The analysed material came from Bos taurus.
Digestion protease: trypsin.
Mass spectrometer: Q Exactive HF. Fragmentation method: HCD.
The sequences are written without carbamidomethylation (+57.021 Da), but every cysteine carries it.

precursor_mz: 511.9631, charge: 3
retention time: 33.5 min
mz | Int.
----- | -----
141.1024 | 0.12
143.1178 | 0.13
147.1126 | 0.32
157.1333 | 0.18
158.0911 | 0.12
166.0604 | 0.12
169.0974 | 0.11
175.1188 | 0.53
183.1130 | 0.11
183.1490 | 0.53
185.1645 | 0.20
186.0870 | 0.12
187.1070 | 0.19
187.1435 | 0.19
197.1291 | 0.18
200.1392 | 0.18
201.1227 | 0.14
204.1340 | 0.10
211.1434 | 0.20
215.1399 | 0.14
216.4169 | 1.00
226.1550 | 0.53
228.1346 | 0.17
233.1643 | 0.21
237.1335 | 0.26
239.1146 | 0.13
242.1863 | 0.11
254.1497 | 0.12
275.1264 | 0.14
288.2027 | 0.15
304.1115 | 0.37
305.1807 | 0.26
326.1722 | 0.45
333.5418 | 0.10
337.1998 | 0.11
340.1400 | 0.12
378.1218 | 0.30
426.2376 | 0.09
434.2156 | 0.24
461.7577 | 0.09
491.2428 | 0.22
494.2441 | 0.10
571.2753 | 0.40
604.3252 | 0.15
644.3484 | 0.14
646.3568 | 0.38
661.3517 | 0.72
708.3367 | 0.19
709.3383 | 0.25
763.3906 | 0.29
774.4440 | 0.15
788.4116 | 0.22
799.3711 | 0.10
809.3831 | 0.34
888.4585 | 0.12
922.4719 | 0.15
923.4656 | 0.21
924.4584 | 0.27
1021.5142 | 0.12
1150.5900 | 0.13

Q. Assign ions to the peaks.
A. 147.11 = y1 +K | 204.13 = y2 +G | 305.18 = y3 +T | 491.24 = y5 +AD | 604.33 = y6 +I | 661.35 = y7 +G | 774.44 = y8 +I | 337.20 = b3 +HKA | 187.11 = y2-NH3

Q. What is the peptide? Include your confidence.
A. HKAPIVNIGIADTGK 99%

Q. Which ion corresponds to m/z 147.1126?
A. Assignment for m/z 147.1126: y1, i.e. the last residue (K), charge 1+.

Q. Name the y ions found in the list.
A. y1, y2, y3, y5, y6, y7 and y8.